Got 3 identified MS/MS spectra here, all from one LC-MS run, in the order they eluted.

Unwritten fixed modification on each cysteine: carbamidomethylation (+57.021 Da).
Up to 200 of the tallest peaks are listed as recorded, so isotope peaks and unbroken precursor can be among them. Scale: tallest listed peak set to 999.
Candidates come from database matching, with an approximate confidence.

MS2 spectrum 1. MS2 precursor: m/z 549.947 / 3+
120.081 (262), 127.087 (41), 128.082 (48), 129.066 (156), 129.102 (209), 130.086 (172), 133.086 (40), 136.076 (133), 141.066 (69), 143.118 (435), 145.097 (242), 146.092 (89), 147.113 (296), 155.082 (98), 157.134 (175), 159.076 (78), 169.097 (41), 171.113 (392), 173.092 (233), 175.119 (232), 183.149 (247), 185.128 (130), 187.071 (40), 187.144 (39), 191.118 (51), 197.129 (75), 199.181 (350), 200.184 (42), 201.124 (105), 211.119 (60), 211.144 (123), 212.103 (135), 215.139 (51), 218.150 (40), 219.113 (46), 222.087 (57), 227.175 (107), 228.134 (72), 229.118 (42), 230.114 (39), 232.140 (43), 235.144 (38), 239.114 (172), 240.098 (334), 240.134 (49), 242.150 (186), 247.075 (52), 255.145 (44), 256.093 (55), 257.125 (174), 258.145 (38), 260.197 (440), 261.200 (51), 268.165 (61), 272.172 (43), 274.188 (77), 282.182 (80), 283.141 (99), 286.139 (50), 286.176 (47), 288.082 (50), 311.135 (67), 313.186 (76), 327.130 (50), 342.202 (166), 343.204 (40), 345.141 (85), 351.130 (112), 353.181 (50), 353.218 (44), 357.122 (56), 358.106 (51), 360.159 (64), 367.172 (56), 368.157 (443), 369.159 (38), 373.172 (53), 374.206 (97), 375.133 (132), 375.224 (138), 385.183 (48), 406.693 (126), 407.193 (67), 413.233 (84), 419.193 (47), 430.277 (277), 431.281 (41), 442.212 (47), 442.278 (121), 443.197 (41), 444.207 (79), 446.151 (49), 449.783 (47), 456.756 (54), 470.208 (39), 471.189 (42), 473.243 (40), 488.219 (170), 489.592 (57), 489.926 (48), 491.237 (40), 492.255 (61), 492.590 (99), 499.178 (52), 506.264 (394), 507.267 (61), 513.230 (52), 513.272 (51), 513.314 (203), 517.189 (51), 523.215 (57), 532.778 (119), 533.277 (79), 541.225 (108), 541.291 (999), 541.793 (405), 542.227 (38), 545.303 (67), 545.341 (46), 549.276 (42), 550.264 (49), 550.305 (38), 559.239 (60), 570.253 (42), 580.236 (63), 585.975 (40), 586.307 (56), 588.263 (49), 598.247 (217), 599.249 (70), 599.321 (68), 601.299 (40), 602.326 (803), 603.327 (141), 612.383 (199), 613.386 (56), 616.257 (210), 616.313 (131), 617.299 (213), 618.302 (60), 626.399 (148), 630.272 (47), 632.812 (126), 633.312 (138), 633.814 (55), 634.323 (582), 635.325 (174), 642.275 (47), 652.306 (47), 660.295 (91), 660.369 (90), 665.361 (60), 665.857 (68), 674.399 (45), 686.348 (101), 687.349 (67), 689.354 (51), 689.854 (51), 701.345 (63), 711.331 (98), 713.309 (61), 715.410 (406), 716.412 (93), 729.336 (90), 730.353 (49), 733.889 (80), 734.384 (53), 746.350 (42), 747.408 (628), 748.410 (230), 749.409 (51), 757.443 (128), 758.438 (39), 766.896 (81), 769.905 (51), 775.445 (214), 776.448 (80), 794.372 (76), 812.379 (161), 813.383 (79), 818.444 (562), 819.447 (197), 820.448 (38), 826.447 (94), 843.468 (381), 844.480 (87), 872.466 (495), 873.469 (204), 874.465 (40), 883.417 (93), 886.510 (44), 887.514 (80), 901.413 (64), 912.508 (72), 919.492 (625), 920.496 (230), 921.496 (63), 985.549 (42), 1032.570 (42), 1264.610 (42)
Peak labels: 747.408 -> y6 | 919.492 -> y8 | 634.323 -> y5 | 818.444 -> y7 | 260.197 -> y2 | 143.118 -> a2 | 506.264 -> y4 | 171.113 -> b2 | 147.113 -> y1 | 748.410 -> y6 isotope | 920.496 -> y8 isotope | 598.247 -> b7-H2O | 617.299 -> y5-NH3 | 616.257 -> b7 | 129.102 -> y1-H2O | 819.447 -> y7 isotope | 635.325 -> y5 isotope | 130.086 -> y1-NH3 | 488.219 -> internal LQMD | 812.379 -> b9-H2O | 375.224 -> y3 | 212.103 -> internal AGT-H2O | 375.133 -> internal QMD | 616.313 -> y5-H2O | 541.225 -> b6-H2O | 711.331 -> b8-H2O | 374.206 -> y6++ | 883.417 -> b10-H2O | 729.336 -> b8 | 345.141 -> internal AGTD | 444.207 -> b5 | 813.383 -> b9-H2O isotope | 313.186 -> internal ALQ | 228.134 -> b3 | 599.249 -> b7-H2O isotope | 545.303 -> y10++ | 360.159 -> internal MDI | 921.496 -> y8 2nd isotope | 701.345 -> a8 | 268.165 -> internal ITA-H2O | 507.267 -> y4 isotope | 618.302 -> y5-NH3 isotope | 559.239 -> b6 | 749.409 -> y6 2nd isotope | 261.200 -> y2 isotope | 286.139 -> internal N[Deamidated]GI | 288.082 -> internal DN[Deamidated]G | 588.263 -> a7 | 730.353 -> y14-H2O++ | 286.176 -> internal ITA | 1032.570 -> y9 | 230.114 -> internal AGT | 820.448 -> y7 2nd isotope | 542.227 -> b6-H2O isotope
Plausible peptides:
#1 VAGTDN[Deamidated]GITALQMDIK	98%

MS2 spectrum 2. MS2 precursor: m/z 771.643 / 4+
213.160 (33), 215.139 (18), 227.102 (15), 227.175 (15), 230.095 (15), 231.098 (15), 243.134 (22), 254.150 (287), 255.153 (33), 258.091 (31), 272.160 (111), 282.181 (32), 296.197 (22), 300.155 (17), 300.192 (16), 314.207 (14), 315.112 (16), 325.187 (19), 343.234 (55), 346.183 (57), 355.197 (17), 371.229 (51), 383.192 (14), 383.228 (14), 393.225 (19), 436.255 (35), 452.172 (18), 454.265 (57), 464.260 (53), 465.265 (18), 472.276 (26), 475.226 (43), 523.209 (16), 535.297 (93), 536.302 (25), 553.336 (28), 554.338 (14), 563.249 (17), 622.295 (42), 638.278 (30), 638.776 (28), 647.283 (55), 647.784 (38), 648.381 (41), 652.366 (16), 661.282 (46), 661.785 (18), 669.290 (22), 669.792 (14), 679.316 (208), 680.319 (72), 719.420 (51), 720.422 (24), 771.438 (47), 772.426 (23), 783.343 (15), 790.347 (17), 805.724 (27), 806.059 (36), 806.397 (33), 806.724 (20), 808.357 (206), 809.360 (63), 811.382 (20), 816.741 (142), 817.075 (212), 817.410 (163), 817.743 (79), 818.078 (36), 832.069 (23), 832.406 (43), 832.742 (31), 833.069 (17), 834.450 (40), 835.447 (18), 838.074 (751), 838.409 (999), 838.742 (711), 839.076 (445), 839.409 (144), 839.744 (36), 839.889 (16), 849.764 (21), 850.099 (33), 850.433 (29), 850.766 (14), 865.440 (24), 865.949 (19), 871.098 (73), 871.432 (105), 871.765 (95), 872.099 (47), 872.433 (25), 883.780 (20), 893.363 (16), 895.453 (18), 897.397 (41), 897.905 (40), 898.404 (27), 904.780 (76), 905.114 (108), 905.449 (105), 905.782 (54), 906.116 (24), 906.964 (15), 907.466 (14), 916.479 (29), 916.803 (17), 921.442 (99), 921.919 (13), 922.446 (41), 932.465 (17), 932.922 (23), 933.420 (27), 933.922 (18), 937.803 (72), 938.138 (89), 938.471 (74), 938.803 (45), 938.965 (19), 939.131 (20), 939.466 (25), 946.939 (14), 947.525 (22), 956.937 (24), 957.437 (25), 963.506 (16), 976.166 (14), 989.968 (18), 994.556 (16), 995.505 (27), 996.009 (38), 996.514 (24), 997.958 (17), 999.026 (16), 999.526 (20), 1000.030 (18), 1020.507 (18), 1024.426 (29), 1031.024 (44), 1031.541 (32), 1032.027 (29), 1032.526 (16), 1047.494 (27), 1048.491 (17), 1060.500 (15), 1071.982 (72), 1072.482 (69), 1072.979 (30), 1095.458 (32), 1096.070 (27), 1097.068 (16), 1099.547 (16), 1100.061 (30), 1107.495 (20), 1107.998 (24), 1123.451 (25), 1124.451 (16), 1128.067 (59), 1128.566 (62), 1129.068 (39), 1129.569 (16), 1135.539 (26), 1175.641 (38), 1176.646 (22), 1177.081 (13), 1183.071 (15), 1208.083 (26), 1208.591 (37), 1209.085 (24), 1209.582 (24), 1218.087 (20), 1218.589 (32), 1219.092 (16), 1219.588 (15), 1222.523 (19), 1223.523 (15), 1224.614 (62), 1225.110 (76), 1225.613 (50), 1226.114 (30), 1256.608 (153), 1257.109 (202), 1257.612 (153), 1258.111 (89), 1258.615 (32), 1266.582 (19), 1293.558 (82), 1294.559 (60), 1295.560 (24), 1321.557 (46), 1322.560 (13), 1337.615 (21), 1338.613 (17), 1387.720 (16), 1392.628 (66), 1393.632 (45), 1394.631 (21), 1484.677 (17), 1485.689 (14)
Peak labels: 838.409 -> y23+++ isotope | 838.074 -> y23+++ | 838.742 -> y23+++ 2nd isotope | 839.076 -> y23+++ 3rd isotope | 254.150 -> b3-H2O | 1257.109 -> y23++ isotope | 1257.612 -> y23++ 2nd isotope | 1256.608 -> y23++ | 272.160 -> b3 | 905.114 -> y25+++ isotope | 871.432 -> y24+++ isotope | 905.449 -> y25+++ 2nd isotope | 871.765 -> y24+++ 2nd isotope | 535.297 -> y5 | 1258.111 -> y23++ 3rd isotope | 938.138 -> y26+++ isotope | 1225.110 -> y23-CH4SO++ isotope | 904.780 -> y25+++ | 938.471 -> y26+++ 2nd isotope | 871.098 -> y24+++ | 937.803 -> y26+++ | 1224.614 -> y23-CH4SO++ | 1128.566 -> y21++ isotope | 1128.067 -> y21++ | 454.265 -> b5-H2O | 343.234 -> a4 | 905.782 -> y25+++ 3rd isotope | 464.260 -> y4 | 371.229 -> b4 | 719.420 -> y7 | 1225.613 -> y23-CH4SO++ 2nd isotope | 872.099 -> y24+++ 3rd isotope | 938.803 -> y26+++ 3rd isotope | 1031.024 -> y19++ | 648.381 -> y6 | 834.450 -> y8 | 1129.068 -> y21++ 2nd isotope | 1175.641 -> y11 | 996.009 -> y18++ isotope | 1208.591 -> y22++ isotope | 806.059 -> y22+++ isotope | 255.153 -> b3-H2O isotope | 806.397 -> y22+++ 2nd isotope | 213.160 -> internal LV | 1218.589 -> b23++ isotope | 282.181 -> internal SLV-H2O | 258.091 -> internal PC | 1226.114 -> y23-CH4SO++ 3rd isotope | 553.336 -> b6-H2O | 805.724 -> y22+++ | 995.505 -> y18++ | 1096.070 -> y21-CH4SO++ | 1208.083 -> y22++ | 472.276 -> b5 | 536.302 -> y5 isotope | 720.422 -> y7 isotope | 996.514 -> y18++ 2nd isotope | 865.440 -> y16++ | 1209.582 -> y22++ 3rd isotope | 1209.085 -> y22++ 2nd isotope | 1176.646 -> y11 isotope | 296.197 -> internal LVT-H2O | 947.525 -> y9 | 999.526 -> y19-CH4SO++ isotope | 1218.087 -> b23++ | 806.724 -> y22+++ 3rd isotope | 865.949 -> y16++ isotope | 393.225 -> y3 | 452.172 -> internal PCGH | 1000.030 -> y19-CH4SO++ 2nd isotope | 835.447 -> y8 isotope | 465.265 -> y4 isotope | 300.155 -> internal LDA | 523.209 -> internal PCGHA | 999.026 -> y19-CH4SO++ | 315.112 -> internal PCG | 1219.092 -> b23++ 2nd isotope | 1129.569 -> y21++ 3rd isotope | 300.192 -> internal SLV | 1099.547 -> y20++ | 963.506 -> y18-CH4SO++ | 1387.720 -> y13 | 230.095 -> internal PC-CO | 1219.588 -> b23++ 3rd isotope | 314.207 -> internal LVT | 554.338 -> b6-H2O isotope
Plausible peptides:
#1 ASLVTVPCGHALM[Oxidation]GERPDEVLDALAAFAR isolated at M+1	99%

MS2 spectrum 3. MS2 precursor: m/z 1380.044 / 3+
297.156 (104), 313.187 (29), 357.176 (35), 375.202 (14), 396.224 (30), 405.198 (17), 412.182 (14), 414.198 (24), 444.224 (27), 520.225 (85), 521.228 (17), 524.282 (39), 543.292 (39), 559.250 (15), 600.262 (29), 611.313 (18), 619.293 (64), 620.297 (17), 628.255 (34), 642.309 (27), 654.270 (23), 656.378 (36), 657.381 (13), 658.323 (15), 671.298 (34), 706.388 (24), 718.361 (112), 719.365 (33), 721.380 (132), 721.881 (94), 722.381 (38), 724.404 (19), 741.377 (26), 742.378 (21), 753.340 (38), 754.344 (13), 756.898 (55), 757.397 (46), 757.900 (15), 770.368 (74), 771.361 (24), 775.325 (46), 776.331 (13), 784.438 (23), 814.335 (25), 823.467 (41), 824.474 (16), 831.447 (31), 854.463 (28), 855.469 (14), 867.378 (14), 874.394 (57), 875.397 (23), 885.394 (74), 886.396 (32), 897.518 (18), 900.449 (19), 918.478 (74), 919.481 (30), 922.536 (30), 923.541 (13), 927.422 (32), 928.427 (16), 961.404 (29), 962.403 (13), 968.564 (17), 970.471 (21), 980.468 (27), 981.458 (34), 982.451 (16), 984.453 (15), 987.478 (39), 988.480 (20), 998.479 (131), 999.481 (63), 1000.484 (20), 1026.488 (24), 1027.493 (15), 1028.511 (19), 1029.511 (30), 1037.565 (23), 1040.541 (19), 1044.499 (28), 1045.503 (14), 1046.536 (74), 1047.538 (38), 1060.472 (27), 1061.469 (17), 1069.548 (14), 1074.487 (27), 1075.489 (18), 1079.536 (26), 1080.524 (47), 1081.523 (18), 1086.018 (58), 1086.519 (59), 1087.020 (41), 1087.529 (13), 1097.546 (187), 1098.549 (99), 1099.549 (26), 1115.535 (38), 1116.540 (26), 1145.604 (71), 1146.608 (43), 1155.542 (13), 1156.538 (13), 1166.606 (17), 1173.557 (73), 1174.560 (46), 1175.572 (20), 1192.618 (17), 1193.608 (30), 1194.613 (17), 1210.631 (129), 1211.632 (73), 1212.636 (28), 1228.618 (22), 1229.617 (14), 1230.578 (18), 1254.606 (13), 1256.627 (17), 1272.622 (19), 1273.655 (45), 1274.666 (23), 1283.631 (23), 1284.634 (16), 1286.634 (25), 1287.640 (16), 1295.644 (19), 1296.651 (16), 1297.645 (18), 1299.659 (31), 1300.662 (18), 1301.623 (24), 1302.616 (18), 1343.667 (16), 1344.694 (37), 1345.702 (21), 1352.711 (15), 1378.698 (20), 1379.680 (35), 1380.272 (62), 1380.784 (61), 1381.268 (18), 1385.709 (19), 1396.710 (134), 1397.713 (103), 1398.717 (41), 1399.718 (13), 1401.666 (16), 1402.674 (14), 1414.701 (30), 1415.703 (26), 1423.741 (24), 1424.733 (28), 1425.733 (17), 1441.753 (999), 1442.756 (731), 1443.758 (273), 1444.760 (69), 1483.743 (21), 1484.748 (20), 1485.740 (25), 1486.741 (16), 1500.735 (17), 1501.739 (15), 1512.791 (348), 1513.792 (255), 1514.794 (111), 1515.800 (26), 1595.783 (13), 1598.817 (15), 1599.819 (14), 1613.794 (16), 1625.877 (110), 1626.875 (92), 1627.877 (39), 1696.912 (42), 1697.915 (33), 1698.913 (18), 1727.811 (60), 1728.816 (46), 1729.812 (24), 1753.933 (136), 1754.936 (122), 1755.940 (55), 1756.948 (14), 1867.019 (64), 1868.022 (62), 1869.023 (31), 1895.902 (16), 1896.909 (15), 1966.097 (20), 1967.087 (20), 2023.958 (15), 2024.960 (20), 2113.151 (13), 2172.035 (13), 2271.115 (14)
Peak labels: 1441.753 -> y13 | 1442.756 -> y13 isotope | 1512.791 -> y14 | 1443.758 -> y13 2nd isotope | 1513.792 -> y14 isotope | 1097.546 -> b11 | 1753.933 -> y17 | 1396.710 -> b13 | 721.380 -> y13++ | 998.479 -> b10 | 1210.631 -> b12 | 1754.936 -> y17 isotope | 718.361 -> y6 | 1514.794 -> y14 2nd isotope | 1625.877 -> y15 | 297.156 -> internal PAQ | 1397.713 -> b13 isotope | 1098.549 -> b11 isotope | 721.881 -> y13++ isotope | 1626.875 -> y15 isotope | 520.225 -> y4 | 1046.536 -> y9 | 885.394 -> b9 | 918.478 -> y8 | 770.368 -> b8 | 1211.632 -> b12 isotope | 1145.604 -> y10 | 1444.760 -> y13 3rd isotope | 619.293 -> y5 | 1867.019 -> y18 | 999.481 -> b10 isotope | 1868.022 -> y18 isotope | 1727.811 -> b16 | 756.898 -> y14++ | 1755.940 -> y17 2nd isotope | 1080.524 -> b11-NH3 | 757.397 -> y14++ isotope | 1728.816 -> b16 isotope | 1273.655 -> y11 | 1146.608 -> y10 isotope | 1696.912 -> y16 | 1398.717 -> b13 2nd isotope | 543.292 -> internal PAQFV | 1627.877 -> y15 2nd isotope | 524.282 -> internal PAQVQ | 722.381 -> y13++ 2nd isotope | 753.340 -> b8-NH3 | 1047.538 -> y9 isotope | 1344.694 -> y12 | 656.378 -> internal PAQFVI | 357.176 -> b3 | 981.458 -> b10-NH3 | 671.298 -> b7 | 719.365 -> y6 isotope | 1697.915 -> y16 isotope | 886.396 -> b9 isotope | 1869.023 -> y18 2nd isotope | 831.447 -> y7 | 1193.608 -> b12-NH3 | 1029.511 -> y9-NH3 | 396.224 -> internal PAQV | 919.481 -> y8 isotope | 313.187 -> internal GALA | 600.262 -> b6 | 1424.733 -> y13-NH3 | 1212.636 -> b12 2nd isotope | 980.468 -> b10-H2O | 444.224 -> internal PAQF | 1079.536 -> b11-H2O | 1515.800 -> y14 3rd isotope | 1099.549 -> b11 2nd isotope | 1485.740 -> b14 2nd isotope | 1729.812 -> b16 2nd isotope | 414.198 -> b4 | 1423.741 -> y13-H2O | 1274.666 -> y11 isotope | 654.270 -> b7-NH3 | 1483.743 -> b14 | 742.378 -> a8 | 1345.702 -> y12 isotope | 1967.087 -> y19 isotope | 1000.484 -> b10 2nd isotope | 1484.748 -> b14 isotope | 1966.097 -> y19 | 2024.960 -> b19 isotope | 1081.523 -> b11-NH3 isotope | 1698.913 -> y16 2nd isotope | 611.313 -> internal PAQVQS | 405.198 -> y3 | 521.228 -> y4 isotope | 1194.613 -> b12-NH3 isotope | 1425.733 -> y13-NH3 isotope | 1256.627 -> y11-NH3 | 620.297 -> y5 isotope | 1192.618 -> b12-H2O | 1486.741 -> b14 3rd isotope | 1895.902 -> b18 | 2023.958 -> b19 | 1896.909 -> b18 isotope | 757.900 -> y14++ 2nd isotope | 867.378 -> b9-H2O | 1756.948 -> y17 3rd isotope | 375.202 -> internal QFV | 412.182 -> internal DPAQ | 1069.548 -> a11 | 754.344 -> b8-NH3 isotope | 1399.718 -> b13 3rd isotope | 2113.151 -> y20 | 657.381 -> internal PAQFVI isotope
Plausible peptides:
#1 NEIGGEAVDIVLWSEDPAQFVIGALAPAQVQSIVVDEEK isolated at M+2	99%

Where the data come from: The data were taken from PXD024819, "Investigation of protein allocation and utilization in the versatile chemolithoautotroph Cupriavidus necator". Sample source (organism): Cupriavidus necator H16. The sample: strain: H16 (DSM 428); genome: GCA_000009285.2; material: whole cells; setting: chemostat steady state; medium: minimal medium, ammonium limitation (fructose carbon source); dilution rate: 0.25 per hour. The proteins had been digested by trypsin. Fragmentation by HCD; spectra measured on Q Exactive HF.